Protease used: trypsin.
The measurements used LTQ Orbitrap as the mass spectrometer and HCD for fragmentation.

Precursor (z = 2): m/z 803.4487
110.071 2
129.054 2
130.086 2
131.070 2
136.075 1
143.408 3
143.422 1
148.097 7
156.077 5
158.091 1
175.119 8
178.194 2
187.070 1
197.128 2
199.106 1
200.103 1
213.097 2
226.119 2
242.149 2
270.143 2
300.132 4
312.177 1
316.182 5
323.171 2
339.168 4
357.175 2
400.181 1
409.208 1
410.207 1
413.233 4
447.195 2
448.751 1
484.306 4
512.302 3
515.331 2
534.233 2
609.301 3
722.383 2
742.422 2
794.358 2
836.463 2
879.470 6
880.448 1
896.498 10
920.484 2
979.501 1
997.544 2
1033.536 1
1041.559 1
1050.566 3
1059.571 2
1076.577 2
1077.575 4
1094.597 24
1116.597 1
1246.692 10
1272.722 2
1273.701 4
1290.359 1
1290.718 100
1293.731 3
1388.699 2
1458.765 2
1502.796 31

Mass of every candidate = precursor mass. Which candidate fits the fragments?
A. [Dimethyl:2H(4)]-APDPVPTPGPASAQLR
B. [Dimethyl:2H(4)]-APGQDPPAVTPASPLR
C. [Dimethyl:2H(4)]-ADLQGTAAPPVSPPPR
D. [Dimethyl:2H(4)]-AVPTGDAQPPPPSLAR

Answer: A

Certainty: 0.90
Ions assigned: 158.091 is y(1)-NH3; 175.119 is y(1); 197.128 is PV internal; 199.106 is PT internal; 200.103 is AQ internal; 226.119 is GPA internal; 242.149 is QL internal; 316.182 is b(3); 323.171 is PGPA internal; 409.208 is PDPV internal; 413.233 is b(4); 448.751 is y(9) 2+; 484.306 is a(5); 512.302 is b(5); 742.422 is y(7); 879.470 is y(9)-NH3; 896.498 is y(9); 997.544 is y(10); 1076.577 is y(11)-H2O; 1077.575 is y(11)-NH3; 1094.597 is y(11); 1273.701 is y(13)-NH3; 1290.718 is y(13); 1502.796 is y(15)